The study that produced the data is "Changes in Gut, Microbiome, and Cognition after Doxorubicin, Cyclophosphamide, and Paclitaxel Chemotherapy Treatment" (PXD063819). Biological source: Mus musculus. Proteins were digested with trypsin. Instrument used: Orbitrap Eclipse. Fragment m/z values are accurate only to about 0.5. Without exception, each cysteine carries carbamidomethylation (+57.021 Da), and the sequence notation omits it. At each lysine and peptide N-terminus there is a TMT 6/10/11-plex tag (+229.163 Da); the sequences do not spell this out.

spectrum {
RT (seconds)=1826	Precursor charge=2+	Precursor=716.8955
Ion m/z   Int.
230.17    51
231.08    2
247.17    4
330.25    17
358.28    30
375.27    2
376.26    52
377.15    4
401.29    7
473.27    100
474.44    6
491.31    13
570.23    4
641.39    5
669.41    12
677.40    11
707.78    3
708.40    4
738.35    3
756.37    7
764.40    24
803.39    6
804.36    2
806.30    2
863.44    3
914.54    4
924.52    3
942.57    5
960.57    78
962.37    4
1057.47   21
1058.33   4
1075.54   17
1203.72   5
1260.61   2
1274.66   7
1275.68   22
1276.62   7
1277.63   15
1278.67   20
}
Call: QDPVSWDK
Estimated probability: 0.99
Mods: only the fixed ones
Elemental formula: C59[13C]8H103N13[15N]2O19
Bonds covered: 7 of 7
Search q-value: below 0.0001
Protein: Sucrase-isomaltase, intestinal (Mgam, A0A571BF69)
Measured neutral mass: 1431.776 Da
Residues the ladder does not order: none
Labelled peaks:
330.25: a1
358.28: b1
376.26: y1
377.15: y1 M+1
473.27: b2
474.44: b2 M+1
491.31: y2
570.23: b3
641.39: a4
669.41: b4
677.40: y3
738.35: b5-18
756.37: b5
764.40: y4
863.44: y5
914.54: a6
924.52: b6-18
960.57: y6
1057.47: b7
1058.33: b7 M+1
1075.54: y7